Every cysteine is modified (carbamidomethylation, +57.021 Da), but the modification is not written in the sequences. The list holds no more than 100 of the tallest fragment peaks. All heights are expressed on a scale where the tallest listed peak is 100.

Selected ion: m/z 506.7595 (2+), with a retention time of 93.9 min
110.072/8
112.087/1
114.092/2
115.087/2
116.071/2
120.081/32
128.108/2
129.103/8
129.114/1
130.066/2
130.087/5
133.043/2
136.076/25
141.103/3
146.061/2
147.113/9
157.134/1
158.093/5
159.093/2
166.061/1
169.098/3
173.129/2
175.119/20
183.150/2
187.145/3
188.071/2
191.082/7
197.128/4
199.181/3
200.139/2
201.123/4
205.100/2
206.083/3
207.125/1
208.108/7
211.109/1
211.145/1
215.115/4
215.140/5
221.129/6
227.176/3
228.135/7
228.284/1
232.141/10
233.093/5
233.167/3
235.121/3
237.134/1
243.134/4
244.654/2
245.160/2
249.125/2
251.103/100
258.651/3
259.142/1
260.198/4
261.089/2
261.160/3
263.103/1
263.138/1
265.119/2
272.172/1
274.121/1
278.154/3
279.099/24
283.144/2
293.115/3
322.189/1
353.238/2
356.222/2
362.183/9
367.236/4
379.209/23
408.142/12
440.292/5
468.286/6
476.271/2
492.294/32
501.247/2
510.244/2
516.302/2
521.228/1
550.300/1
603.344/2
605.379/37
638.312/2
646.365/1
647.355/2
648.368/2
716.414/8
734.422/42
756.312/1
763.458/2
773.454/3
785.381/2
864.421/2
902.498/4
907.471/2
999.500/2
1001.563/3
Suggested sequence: DYELLFGR
Confidence: very strong, 99%
Modified residues: none | Calculated monoisotopic mass: 1011.5025 Da | Precursor error: +1.9 ppm | Species: Bombyx mori | Observed mass: 1011.504 Da | Order not fixed by the main ion series: D1-Y2
Peak labels:
175.119 → y1
232.141 → y2
379.209 → y3
492.294 → y4
605.379 → y5
734.422 → y6
279.099 → b2
408.142 → b3
521.228 → b4
158.093 → y1-17
215.115 → y2-17
362.183 → y3-17
716.414 → y6-18
261.089 → b2-18
251.103 → a2
199.181 → internal-LL-28
205.100 → internal-FG
215.140 → internal-EL-28
227.176 → internal-LL
233.167 → internal-LF-28
243.134 → internal-EL
261.160 → internal-LF
265.119 → internal-YE-28
293.115 → internal-YE
356.222 → internal-ELL
112.087 → Imm-R-17
120.081 → Imm-F
129.114 → Imm-R
136.076 → Imm-Y

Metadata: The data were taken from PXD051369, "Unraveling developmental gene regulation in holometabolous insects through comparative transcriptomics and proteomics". The sample originates from Bombyx mori. Sample details: material: whole animal; time: pupa, day 3 post-pupation; stage: pupa. Digested with trypsin. Instrument: Orbitrap Exploris 480; fragmentation: HCD.